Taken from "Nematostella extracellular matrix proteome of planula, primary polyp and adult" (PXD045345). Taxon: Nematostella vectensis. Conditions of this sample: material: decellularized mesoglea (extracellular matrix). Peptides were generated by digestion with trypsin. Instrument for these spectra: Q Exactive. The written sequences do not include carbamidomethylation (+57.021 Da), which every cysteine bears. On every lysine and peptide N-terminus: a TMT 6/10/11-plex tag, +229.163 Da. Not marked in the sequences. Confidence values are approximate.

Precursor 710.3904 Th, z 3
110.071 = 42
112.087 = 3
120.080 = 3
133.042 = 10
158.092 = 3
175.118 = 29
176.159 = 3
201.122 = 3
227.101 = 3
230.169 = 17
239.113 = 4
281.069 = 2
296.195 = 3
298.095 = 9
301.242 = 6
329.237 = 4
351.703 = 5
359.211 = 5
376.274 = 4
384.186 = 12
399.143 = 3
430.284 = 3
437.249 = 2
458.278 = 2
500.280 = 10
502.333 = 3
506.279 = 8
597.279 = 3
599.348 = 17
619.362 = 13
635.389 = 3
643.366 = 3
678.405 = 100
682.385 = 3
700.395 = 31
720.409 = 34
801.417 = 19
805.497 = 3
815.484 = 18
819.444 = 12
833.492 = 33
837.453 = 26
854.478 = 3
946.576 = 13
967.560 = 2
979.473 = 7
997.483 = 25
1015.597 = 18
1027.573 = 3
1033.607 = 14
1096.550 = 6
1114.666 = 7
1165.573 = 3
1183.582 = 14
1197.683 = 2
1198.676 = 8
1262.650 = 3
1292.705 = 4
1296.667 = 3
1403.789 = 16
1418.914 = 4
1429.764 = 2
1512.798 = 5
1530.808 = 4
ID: EFLTLLSVCHTVVPER
Confidence: 99%
Modifications: only the fixed ones
Monoisotopic mass: 2128.1554 Da
Precursor mass error: -2.8 ppm
Bonds covered: 13 of 15
Taxon: Nematostella vectensis
Measured neutral mass: 2128.149 Da
Residues whose order the peaks leave open: V13-E15
Assigned peaks: 175.118 y(1) | 500.280 y(4) | 599.348 y(5) | 700.395 y(6) | 837.453 y(7) | 997.483 y(8) | 1096.550 y(9) | 1183.582 y(10) | 1296.667 y(11) | 359.211 b(1) | 506.279 b(2) | 619.362 b(3) | 720.409 b(4) | 833.492 b(5) | 946.576 b(6) | 1033.607 b(7) | 1292.705 b(9) | 1429.764 b(10) | 1530.808 b(11) | 158.092 y(1)-NH3 | 384.186 y(3)-NH3 | 682.385 y(6)-H2O | 819.444 y(7)-H2O | 979.473 y(8)-H2O | 1165.573 y(10)-H2O | 815.484 b(5)-H2O | 1015.597 b(7)-H2O | 1114.666 b(8)-H2O | 1512.798 b(11)-H2O | 805.497 a(5) | 201.122 int. LS | 227.101 int. PE | 239.113 int. HT | 296.195 int. VVP | 298.095 int. CH | 399.143 int. CHT | 437.249 int. HTVV | 110.071 immonium H | 112.087 immonium R-NH3 | 120.080 immonium F | 133.042 immonium C(cam) | 230.169 intact tag